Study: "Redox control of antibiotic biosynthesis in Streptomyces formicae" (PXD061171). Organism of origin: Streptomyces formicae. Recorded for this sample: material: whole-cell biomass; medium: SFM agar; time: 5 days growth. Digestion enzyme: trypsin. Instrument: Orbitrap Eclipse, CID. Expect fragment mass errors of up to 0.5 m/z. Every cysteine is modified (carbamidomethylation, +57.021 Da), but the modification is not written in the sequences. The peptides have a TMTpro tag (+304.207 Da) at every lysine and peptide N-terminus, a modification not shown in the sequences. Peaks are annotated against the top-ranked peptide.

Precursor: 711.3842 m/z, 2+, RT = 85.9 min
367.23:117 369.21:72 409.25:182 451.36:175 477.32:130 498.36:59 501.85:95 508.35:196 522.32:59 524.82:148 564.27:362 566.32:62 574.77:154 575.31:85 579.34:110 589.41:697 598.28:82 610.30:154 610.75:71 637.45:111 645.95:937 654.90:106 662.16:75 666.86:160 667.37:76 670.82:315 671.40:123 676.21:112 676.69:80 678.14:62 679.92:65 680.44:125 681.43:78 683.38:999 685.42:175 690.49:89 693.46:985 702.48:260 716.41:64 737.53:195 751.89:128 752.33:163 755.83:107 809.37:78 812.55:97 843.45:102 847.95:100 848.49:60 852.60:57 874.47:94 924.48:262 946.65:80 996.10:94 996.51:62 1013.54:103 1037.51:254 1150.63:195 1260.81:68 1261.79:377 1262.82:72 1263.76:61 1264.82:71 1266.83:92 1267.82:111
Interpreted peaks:
498.36  y3
589.41  b3
752.33  b4
924.48  b6
702.48  prec-H2O 2+
Matches:
- INGYTAWHR - 40%
Measured neutral mass: 1420.754 Da